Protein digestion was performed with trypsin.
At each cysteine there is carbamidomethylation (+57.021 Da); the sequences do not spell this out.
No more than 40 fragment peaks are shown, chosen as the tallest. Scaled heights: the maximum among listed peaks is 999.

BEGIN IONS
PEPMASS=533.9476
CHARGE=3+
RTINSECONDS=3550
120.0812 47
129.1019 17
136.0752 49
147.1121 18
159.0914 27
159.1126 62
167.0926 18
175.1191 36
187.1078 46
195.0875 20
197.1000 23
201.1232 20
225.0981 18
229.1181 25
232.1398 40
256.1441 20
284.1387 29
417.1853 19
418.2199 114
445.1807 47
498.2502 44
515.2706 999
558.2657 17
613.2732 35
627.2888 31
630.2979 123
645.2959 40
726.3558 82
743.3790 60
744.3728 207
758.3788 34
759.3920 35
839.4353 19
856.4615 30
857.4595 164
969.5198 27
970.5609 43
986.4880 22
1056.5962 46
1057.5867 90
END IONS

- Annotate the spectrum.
  - y1, 175.1191
- y2, 232.1398
- y3, 418.2199
- y4, 515.2706
- y5, 630.2979
- y6, 743.3790
- y7, 856.4615
- y9, 1056.5962
- b2, 187.1078
- b7, 744.3728
- b8, 857.4595
- y4-NH3, 498.2502
- b6-H2O, 613.2732
- b7-H2O, 726.3558
- b8-H2O, 839.4353
- a2, 159.1126
- internal GH-CO, 167.0926
- internal GH, 195.0875
- internal SL, 201.1232
- internal HS, 225.0981
- internal ID, 229.1181
- internal PW-CO, 256.1441
- internal PW, 284.1387
- internal SYGH, 445.1807
- imm(Y), 136.0752
- imm(W), 159.0914

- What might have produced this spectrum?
  VSYGHSLIIDPWGR
Certainty: 99%
Other candidates: n/a

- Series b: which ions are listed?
  b2, b7 and b8.

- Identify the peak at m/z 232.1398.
  That's y2 at m/z 232.1398, in other words the last 2 residues (GR), charge 1+.

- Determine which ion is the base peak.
  The peak at m/z 515.2706 is y4: the last 4 residues (PWGR), charge 1+.

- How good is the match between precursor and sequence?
  Computed m/z 533.9475, giving +0.3 ppm error.